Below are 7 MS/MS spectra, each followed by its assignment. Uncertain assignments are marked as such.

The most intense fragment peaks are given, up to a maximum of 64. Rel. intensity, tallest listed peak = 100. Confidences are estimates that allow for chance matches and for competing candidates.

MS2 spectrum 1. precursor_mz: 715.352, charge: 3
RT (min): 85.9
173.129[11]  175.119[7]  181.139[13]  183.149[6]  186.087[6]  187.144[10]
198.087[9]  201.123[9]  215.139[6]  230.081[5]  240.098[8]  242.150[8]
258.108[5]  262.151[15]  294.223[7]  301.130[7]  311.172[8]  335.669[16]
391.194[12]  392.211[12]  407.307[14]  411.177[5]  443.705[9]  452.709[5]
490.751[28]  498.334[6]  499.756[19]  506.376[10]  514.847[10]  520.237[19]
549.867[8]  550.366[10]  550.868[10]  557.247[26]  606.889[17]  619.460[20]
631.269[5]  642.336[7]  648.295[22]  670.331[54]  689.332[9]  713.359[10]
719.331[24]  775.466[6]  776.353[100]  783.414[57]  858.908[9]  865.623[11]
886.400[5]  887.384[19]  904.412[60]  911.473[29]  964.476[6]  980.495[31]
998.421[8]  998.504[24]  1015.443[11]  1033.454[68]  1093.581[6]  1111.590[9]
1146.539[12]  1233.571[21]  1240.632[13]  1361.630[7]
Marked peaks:
175.119: y1 +R
262.151: y2 +S
391.194: y3 +E
520.237: y4 +E
648.295: y5 +Q
719.331: y6 +A
776.353: y7 +G
904.412: y8 +Q
452.709: y8(2+)
1033.454: y9 +E
1146.539: y10 +L
1233.571: y11 +S
1361.630: y12 +Q
301.130: b2 +HY
557.247: b4 +QQ
670.331: b5 +L
335.669: b5(2+)
783.414: b6 +L
392.211: b6(2+)
911.473: b7 +Q
998.504: b8 +S
499.756: b8(2+)
1111.590: b9 +L
1240.632: b10 +E
713.359: b12(2+) +QG
631.269: y5-NH3
886.400: y8-H2O
887.384: y8-NH3
443.705: y8-H2O(2+)
1015.443: y9-H2O
411.177: b3-H2O
980.495: b8-H2O
490.751: b8-H2O(2+)
1093.581: b9-H2O
642.336: a5
173.129: int(SL-CO)
186.087: int(QG)
201.123: int(SL)
240.098: int(EQ-H2O)
242.150: int(QL)
258.108: int(EQ)
Rank 1: HYQQLLQSLEQGAQEESR
Estimated confidence: 99%
Elemental formula: C90H142N28O33

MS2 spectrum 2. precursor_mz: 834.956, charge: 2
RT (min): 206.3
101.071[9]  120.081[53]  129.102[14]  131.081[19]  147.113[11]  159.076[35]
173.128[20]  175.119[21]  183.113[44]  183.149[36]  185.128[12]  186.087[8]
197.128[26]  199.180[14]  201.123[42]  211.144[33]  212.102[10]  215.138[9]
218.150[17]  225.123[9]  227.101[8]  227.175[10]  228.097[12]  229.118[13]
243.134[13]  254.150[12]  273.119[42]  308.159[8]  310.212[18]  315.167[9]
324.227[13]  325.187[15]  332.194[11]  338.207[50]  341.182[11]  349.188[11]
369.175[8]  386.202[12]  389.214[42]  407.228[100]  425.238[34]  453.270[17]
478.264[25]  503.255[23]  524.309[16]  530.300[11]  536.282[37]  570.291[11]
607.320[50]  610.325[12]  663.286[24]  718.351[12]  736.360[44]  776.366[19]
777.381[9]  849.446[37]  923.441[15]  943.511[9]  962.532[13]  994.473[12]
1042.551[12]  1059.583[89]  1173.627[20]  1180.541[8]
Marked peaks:
147.113: y1 +K
218.150: y2 +A
332.194: y3 +N
389.214: y4 +G
536.282: y5 +F
607.320: y6 +A
736.360: y7 +E
849.446: y8 +L
962.532: y9 +L
1059.583: y10 +P
530.300: y10(2+)
1173.627: y11 +N
225.123: b2 +[-17.0265]-QI
338.207: b3 +I
425.238: b4 +S
610.325: b6 +AN
129.102: y1-H2O
201.123: y2-NH3
315.167: y3-NH3
718.351: y7-H2O
1042.551: y10-NH3
407.228: b4-H2O
478.264: b5-H2O
197.128: a2
310.212: a3
131.081: int(SA-CO)
159.076: int(SA)
183.149: int(PL-CO)
186.087: int(AN)
199.180: int(II-CO)
211.144: int(PL)
212.102: int(NP)
215.138: int(LE-CO)
227.175: int(II)
243.134: int(LE)
273.119: int(SAN)
324.227: int(PLL)
325.187: int(NPL)
386.202: int(ISAN)
453.270: int(PLLE)
524.309: int(PLLEA)
101.071: imm Q
120.081: imm F
Rank 1: [-17.0265]-QIISANPLLEAFGNAK
Estimated confidence: 99%
Elemental formula: C76H121N19O23

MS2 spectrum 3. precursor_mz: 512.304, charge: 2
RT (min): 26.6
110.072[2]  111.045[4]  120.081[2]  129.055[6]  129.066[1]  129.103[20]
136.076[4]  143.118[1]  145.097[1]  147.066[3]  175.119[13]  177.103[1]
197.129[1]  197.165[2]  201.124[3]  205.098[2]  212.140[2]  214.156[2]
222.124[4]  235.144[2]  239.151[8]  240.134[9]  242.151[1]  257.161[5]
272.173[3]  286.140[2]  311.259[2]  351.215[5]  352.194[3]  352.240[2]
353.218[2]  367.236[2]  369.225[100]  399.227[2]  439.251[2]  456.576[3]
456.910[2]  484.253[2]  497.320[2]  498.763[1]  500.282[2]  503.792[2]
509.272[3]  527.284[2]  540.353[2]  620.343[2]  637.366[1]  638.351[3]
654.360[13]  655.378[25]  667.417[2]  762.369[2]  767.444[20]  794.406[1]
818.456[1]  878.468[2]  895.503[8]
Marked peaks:
175.119: y1 +R
272.173: y2 +P
369.225: y3 +P
484.253: y4 +D
654.360: y6 +GI
767.444: y7 +I
895.503: y8 +Q
257.161: b2 +KQ
540.353: b5 +IGI
655.378: b6 +D
351.215: y3-H2O
878.468: y8-NH3
439.251: y8-H2O(2+)
239.151: b2-H2O
240.134: b2-NH3
353.218: b3-NH3
637.366: b6-H2O
638.351: b6-NH3
503.792: parent-NH3(2+)
214.156: int(QI-CO)
242.151: int(QI)
286.140: int(GID)
399.227: int(IGID)
Rank 1: KQIGIDPPR
Estimated confidence: 99%
Elemental formula: C45H78N14O13

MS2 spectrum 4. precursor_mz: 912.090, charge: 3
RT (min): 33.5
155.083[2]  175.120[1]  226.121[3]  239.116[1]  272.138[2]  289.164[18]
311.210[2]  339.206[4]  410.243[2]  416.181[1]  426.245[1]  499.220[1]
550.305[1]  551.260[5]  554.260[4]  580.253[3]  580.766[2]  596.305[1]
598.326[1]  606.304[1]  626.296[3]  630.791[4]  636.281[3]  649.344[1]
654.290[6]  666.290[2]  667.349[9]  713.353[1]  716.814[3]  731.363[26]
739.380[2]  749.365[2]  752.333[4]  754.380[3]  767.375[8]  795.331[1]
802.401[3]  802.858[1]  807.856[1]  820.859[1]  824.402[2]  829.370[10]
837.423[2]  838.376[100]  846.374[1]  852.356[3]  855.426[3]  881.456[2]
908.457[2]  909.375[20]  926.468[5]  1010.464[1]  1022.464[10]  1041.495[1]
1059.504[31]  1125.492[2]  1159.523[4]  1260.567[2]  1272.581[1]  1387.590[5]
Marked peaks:
175.120: y1 +R
289.164: y2 +N
551.260: y4 +FD
666.290: y5 +D
795.331: y6 +E
852.356: y7 +G
909.375: y8 +G
1022.464: y9 +L
1159.523: y10 +H
1260.567: y11 +T
630.791: y11(2+)
716.814: y13(2+) +GD
752.333: y14(2+) +A
802.858: y15(2+) +T
838.376: y16(2+) +A
272.138: y2-NH3
829.370: y16-H2O(2+)
239.116: int(TH)
Rank 1: [+42.0106]-IDDGIFEVKATAGDTHLGGEDFDNR
Estimated confidence: 90%
Elemental formula: C117H176N32O44

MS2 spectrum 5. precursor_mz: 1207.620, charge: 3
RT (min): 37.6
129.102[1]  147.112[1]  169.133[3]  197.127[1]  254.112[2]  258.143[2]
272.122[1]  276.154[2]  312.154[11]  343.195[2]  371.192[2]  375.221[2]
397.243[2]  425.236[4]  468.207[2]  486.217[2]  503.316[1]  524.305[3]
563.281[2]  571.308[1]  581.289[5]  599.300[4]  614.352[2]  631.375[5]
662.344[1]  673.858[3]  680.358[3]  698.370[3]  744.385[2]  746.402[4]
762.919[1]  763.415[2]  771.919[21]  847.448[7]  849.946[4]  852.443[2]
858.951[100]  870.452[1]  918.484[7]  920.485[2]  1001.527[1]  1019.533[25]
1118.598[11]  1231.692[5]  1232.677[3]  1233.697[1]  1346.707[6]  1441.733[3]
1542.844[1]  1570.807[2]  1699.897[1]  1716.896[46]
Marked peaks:
147.112: y1 +K
276.154: y2 +E
375.221: y3 +V
503.316: y4 +K
631.375: y5 +Q
746.402: y6 +D
847.448: y7 +T
918.484: y8 +A
1019.533: y9 +T
1118.598: y10 +V
1231.692: y11 +L
1346.707: y12 +D
673.858: y12(2+)
1542.844: y14 +PV
771.919: y14(2+)
1716.896: y16 +SS
858.951: y16(2+)
129.102: y1-H2O
258.143: y2-H2O
614.352: y5-NH3
1001.527: y9-H2O
762.919: y14-H2O(2+)
849.946: y16-H2O(2+)
169.133: int(PV-CO)
197.127: int(PV)
254.112: int(SSP-H2O)
272.122: int(SSP)
312.154: int(PVD)
371.192: int(SSPV)
425.236: int(PVDL)
524.305: int(PVDLV)
763.415: y14-H2O(2+) isotope
Rank 1: EVVC[+57.0215]EAIKNEMNVM[+15.9949]LKSSPVDLVTATDQKVEK
Estimated confidence: 45%
Could also be: EVVC[+57.0215]EAIKNEM[+15.9949]NVMLKSSPVDLVTATDQKVEK (45%)

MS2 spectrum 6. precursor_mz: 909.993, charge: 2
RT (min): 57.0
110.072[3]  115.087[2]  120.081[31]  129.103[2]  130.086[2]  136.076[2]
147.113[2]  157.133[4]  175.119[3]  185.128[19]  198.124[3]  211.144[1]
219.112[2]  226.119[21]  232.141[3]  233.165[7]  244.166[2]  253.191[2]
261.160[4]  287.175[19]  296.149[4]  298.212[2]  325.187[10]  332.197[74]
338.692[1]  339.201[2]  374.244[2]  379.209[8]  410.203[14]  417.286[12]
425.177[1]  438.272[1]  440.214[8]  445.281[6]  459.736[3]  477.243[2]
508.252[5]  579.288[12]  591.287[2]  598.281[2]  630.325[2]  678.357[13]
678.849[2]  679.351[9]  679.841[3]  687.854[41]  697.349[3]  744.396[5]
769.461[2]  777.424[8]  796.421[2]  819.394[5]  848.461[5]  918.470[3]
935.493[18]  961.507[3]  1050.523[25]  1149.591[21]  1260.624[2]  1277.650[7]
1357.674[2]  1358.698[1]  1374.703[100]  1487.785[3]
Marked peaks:
175.119: y1 +R
232.141: y2 +G
379.209: y3 +F
508.252: y4 +E
579.288: y5 +A
678.357: y6 +V
777.424: y7 +V
848.461: y8 +A
935.493: y9 +S
1050.523: y10 +D
1149.591: y11 +V
1277.650: y12 +Q
1374.703: y13 +P
687.854: y13(2+)
1487.785: y14 +L
744.396: y14(2+)
185.128: b2 +LA
332.197: b3 +F
445.281: b4 +L
769.461: b7 +PQV
918.470: y9-NH3
459.736: y9-NH3(2+)
1260.624: y12-NH3
630.325: y12-H2O(2+)
1357.674: y13-NH3
678.849: y13-H2O(2+)
157.133: a2
417.286: a4
198.124: int(PQ-CO)
211.144: int(LP)
219.112: int(AF)
226.119: int(PQ)
233.165: int(FL-CO)
261.160: int(FL)
325.187: int(PQV)
339.201: int(LPQ)
438.272: int(LPQV)
440.214: int(PQVD)
598.281: int(PQVDSA)
120.081: imm F
Rank 1: LAFLPQVDSAVVAEFGR
Estimated confidence: 99%
Elemental formula: C84H131N21O24

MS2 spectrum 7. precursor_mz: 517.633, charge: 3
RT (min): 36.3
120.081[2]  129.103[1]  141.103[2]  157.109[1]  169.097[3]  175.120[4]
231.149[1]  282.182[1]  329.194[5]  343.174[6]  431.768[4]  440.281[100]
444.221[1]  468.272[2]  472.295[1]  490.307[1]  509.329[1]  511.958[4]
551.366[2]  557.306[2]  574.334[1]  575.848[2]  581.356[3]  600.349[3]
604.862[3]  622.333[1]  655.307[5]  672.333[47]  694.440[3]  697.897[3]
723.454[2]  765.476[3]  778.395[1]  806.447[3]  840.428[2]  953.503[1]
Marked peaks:
175.120: y1 +R
329.194: y3 +PG
440.281: y8(2+)
604.862: y11(2+) +TLD
697.897: y13(2+) +AD
343.174: b3 +RAD
444.221: b4 +T
557.306: b5 +L
672.333: b6 +D
840.428: b8 +PA
953.503: b9 +L
157.109: y1-H2O
468.272: y4-NH3
581.356: y5-NH3
694.440: y6-NH3
765.476: y7-NH3
431.768: y8-NH3(2+)
655.307: b6-NH3
511.958: parent-NH3(3+)
141.103: int(PA-CO)
169.097: int(PA)
282.182: int(PAL)
551.366: int(PALLR)
Rank 1: RADTLDPALLRPGR
Estimated confidence: 99%
Elemental formula: C66H115N23O20

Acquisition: The sample analysed here came from Homo sapiens. Fragmentation by HCD.